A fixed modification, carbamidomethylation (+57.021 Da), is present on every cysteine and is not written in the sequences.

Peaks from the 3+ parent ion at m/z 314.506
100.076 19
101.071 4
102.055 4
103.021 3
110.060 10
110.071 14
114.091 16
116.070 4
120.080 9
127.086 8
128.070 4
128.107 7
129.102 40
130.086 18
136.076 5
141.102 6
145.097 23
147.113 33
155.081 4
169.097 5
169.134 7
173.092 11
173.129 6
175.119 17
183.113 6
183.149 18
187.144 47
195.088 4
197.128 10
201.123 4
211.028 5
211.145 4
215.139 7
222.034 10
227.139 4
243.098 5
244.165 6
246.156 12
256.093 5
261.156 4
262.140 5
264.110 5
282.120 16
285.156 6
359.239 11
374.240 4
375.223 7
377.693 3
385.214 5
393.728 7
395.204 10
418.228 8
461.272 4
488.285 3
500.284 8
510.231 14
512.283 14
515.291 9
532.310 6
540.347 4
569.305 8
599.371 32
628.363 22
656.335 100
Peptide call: ATISGHLDK (0.99)
Modified residues: none | Elemental formula: C40H68N12O14 | Monoisotopic mass: 940.4978 Da | Order not fixed by the main ion series: A1-T2
Marked peaks: imm. H 110.071, y1-H2O 129.102, y1-NH3 130.086, a2 145.097, y1 147.113, b2-H2O 155.081, b2 173.092, y2 262.140, internal-SGH-H2O 264.110, internal-SGH 282.120, y5 2+ 285.156, y3 375.223, y7 2+ 385.214, internal-ISGH 395.204, y4 512.283, y5 569.305, y6 656.335

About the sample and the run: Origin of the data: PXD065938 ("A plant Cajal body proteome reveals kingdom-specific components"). Species: Nicotiana benthamiana. Recorded for this sample: material: leaf nuclear fractions and isolated Cajal bodies; extract: fluorescence-activated sorted nuclei and particles, crosslink reversed; method: label-free, Orbitrap Exploris 480, top20 HCD; pooled peak list. Proteins were subjected to digestion with trypsin. Where isotope peaks gave a fragment's charge, it was converted to its singly charged m/z.